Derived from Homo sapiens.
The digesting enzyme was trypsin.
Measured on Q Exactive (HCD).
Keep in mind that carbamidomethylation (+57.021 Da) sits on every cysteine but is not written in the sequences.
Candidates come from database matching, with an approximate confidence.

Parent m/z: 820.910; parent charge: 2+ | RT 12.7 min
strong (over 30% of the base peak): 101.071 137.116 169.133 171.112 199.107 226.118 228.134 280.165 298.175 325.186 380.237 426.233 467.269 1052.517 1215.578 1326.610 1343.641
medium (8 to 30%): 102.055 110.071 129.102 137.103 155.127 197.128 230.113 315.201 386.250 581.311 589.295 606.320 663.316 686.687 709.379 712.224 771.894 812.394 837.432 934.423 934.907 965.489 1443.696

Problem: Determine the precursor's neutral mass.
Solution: The expression (m/z − 1.00728) × 2 evaluates to 1639.805 Da.

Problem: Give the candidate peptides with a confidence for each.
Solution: TPVQYSQQQNSPQK[Label:13C(6)15N(2)]
Posterior probability: 99%

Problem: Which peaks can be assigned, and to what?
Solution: 101.07 (imm Q), 137.12 (y_1-18), 155.13 (y_1), 169.13 (int(PV-28)), 171.11 (a_2), 197.13 (int(PV)), 199.11 (b_2), 226.12 (int(PQ)), 228.13 (int(VQ)), 280.17 (b_3-18), 298.18 (b_3), 325.19 (int(PVQ)), 380.24 (y_3), 426.23 (b_4), 467.27 (y_4), 581.31 (y_5), 589.30 (b_5), 663.32 (y_11-18^2+), 812.39 (precursor-17^2+), 837.43 (y_7), 965.49 (y_8), 1052.52 (y_9), 1215.58 (y_10), 1326.61 (y_11-17), 1343.64 (y_11)

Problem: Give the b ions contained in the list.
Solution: b2, b3, b4 and b5.

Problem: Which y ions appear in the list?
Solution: y1, y3, y4, y5, y7, y8, y9, y10 and y11.

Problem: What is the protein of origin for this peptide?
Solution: Proliferation marker protein Ki-67 (MKI67, P46013), residues 347 to 360.

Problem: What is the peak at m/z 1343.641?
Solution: Assignment for m/z 1343.641: y_11, i.e. the last 11 residues (QYSQQQNSPQK), charge 1+.